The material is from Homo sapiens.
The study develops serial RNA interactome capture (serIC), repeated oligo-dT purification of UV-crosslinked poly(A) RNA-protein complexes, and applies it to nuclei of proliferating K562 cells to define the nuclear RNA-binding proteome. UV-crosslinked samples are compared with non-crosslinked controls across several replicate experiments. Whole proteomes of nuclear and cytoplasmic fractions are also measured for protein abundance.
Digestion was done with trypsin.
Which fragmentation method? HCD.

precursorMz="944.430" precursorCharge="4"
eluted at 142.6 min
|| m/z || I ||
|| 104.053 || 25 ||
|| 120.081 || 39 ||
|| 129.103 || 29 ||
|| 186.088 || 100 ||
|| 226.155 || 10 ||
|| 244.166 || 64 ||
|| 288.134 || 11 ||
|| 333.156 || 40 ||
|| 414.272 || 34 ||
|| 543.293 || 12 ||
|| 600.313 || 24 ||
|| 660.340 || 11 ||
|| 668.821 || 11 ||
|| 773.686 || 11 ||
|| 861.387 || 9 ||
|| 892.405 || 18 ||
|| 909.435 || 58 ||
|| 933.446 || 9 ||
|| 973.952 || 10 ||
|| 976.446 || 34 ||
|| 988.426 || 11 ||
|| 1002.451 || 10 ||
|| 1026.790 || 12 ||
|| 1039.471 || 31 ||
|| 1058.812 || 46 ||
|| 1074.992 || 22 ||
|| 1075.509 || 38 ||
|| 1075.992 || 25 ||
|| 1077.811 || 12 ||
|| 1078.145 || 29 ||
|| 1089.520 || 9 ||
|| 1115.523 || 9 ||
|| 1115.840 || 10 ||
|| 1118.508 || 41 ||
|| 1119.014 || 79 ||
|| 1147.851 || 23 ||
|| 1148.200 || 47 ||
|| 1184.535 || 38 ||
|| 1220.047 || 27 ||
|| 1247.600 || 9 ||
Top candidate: ANFPLGPGPEGPMAAMSAMEPHHVNGSLGSGDMDGLPK picked at isotope +1
Probability correct: 85%
Matched intensity: 75% | Organism: Homo sapiens | Order taken from the database: A1-N2, P7-M16, P21-S27, G29-D32, M33-D34, G35-L36, P37-K38
Explained peaks:
- imm M, 104.053
- imm F, 120.081
- y1-H2O, 129.103
- b2, 186.088
- y2-H2O, 226.155
- y2, 244.166
- b3, 333.156
- y4, 414.272
- b5, 543.293
- b6, 600.313
- y6, 660.340
- y18²⁺, 909.435
- b28³⁺, 933.446
- y19²⁺, 973.952
- y10, 976.446
- y20²⁺, 1039.471
- y32³⁺, 1058.812
- y21²⁺, 1074.992
- y33³⁺, 1077.811
- y33³⁺ M+1, 1078.145
- y11, 1089.520
- y34³⁺, 1115.523
- y22²⁺, 1118.508
- y22²⁺ M+1, 1119.014
- y35³⁺, 1147.851
- b13-H2O, 1247.600